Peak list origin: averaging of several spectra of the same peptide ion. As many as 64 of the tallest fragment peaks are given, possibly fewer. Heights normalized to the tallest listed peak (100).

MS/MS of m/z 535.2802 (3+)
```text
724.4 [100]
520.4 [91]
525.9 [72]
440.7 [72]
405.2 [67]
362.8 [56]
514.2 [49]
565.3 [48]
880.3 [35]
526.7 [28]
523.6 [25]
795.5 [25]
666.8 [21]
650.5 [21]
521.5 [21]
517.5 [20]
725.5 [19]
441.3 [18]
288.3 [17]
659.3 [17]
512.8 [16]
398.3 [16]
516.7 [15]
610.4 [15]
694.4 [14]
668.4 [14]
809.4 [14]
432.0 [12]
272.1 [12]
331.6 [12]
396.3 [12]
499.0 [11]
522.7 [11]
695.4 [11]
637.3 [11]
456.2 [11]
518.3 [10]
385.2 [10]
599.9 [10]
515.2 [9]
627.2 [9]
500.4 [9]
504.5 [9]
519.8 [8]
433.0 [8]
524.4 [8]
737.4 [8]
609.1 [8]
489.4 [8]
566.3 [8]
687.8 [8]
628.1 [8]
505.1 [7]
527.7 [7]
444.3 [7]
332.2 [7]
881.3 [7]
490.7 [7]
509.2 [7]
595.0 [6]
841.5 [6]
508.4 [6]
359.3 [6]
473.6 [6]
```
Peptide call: HLADQPM[+15.9949]APLELPR (confidence 99%)
Modified residues: oxidation on M7; Monoisotopic mass: 1602.8188 Da; Intensity explained: 57%; Organism: Schizosaccharomyces pombe; Order not shown by the fragments: H1-Q5, P13-R14
Identified fragments:
272.1 → y2
331.6 → b6(2+)
362.8 → y6(2+)
385.2 → y3
396.3 → b7-H2O(2+)
398.3 → y7(2+)
405.2 → b7(2+)
440.7 → b8(2+)
489.4 → b9(2+)
514.2 → y4
515.2 → y4 iso1
520.4 → y9(2+)
565.3 → b5
566.3 → b5 iso1
610.4 → b11(2+) or y5-NH3
627.2 → y5
666.8 → b12(2+)
724.4 → y6
725.5 → y6 iso1
795.5 → y7
809.4 → b7
880.3 → b8
881.3 → b8 iso1

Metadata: Source species: Schizosaccharomyces pombe. Fragmentation mode: CID. Low-resolution MS/MS; allow 0.5 m/z on fragment masses.